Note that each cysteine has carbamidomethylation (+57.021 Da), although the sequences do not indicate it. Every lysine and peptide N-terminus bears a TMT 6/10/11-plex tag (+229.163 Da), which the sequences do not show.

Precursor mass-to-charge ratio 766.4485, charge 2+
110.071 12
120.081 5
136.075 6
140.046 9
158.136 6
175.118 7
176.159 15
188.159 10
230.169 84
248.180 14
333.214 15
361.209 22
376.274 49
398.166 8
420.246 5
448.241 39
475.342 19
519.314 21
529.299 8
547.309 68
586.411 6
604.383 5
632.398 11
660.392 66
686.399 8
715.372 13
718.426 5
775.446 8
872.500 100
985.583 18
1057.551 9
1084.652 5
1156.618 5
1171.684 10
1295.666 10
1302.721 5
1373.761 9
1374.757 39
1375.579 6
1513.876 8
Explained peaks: intact tag = 230.169, a1 = 333.214, b1 = 361.209, y1 = 376.274, internal-PGNE = 398.166, a2 = 420.246, b2 = 448.241, y2 = 475.342, a3 = 519.314, b3-H2O = 529.299, b3 = 547.309, y3 = 604.383, a4 = 632.398, b4 = 660.392, y4 = 718.426, y5 = 775.446, y6 = 872.500, y7 = 985.583, b8 = 1057.551, y8 = 1084.652, b9 = 1156.618, y9 = 1171.684
Interpretation: MSVLPGNEVK [high]
Modifications: only the fixed ones
Formula: C62[13C]8H120N14[15N]2O19S
Theoretical neutral mass: 1530.8845 Da
Error: -1.4 ppm
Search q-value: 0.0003
Stretches of unproven order: none

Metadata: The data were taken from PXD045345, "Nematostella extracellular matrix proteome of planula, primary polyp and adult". The specimen is from Nematostella vectensis. The sample: material: decellularized mesoglea (extracellular matrix). Proteolytic enzyme: trypsin. Instrument: Q Exactive.